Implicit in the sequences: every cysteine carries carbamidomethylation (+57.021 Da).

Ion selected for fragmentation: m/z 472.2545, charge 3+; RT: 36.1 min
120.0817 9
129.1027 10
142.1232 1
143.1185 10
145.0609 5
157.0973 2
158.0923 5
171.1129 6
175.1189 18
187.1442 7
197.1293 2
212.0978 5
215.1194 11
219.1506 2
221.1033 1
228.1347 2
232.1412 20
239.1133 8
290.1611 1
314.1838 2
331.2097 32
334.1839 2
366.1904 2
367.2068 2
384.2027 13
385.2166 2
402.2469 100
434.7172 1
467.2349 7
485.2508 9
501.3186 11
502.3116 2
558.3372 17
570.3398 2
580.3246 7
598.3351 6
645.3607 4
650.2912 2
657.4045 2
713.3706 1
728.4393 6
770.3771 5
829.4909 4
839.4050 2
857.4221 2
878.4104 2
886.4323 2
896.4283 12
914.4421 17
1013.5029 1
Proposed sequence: FVHTLN[+0.9840]GSGVAVGR [98%]
Mods: deamidation on N6; Formula: C62H99N19O19; Error: +3.7 ppm; Intensity explained: 87%; Protein: Serine--tRNA ligase (serS, Q57DM2); Precursor neutral mass: 1413.742 Da
What each peak is: 175.1189 y1 | 232.1412 y2 | 331.2097 y3 | 402.2469 y4 | 501.3186 y5 | 558.3372 y6 | 645.3607 y7 | 384.2027 b3 | 485.2508 b4 | 598.3351 b5 | 713.3706 b6 | 770.3771 b7 | 857.4221 b8 | 914.4421 b9 | 1013.5029 b10 | 158.0923 y1-NH3 | 314.1838 y3-NH3 | 385.2166 y4-NH3 | 366.1904 b3-H2O | 467.2349 b4-H2O | 580.3246 b5-H2O | 839.4050 b8-H2O | 896.4283 b9-H2O | 219.1506 a2 | 570.3398 a5 | 129.1027 internal-GV-CO | 143.1185 internal-VA-CO | 145.0609 internal-GS | 157.0973 internal-GV | 171.1129 internal-VA | 221.1033 internal-HT-H2O | 228.1347 internal-GVA | 239.1133 internal-HT | 120.0817 imm F

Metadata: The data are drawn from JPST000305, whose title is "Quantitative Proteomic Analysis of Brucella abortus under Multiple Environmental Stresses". The sample derives from Brucella abortus. Brucella abortus was exposed for 3 h to seven single stresses (serum, nutrient starvation, acid/heat/salt/osmotic, peroxide/nitric oxide, oxygen deficiency, iron limitation, polymyxin B) and a combined multi-stress, then compared with a control grown in tryptic soy broth. Label-free proteomics quantified the proteome changes, with two biological and two technical replicates per condition. Proteins were cut into peptides with trypsin. Instrument for these spectra: Q Exactive.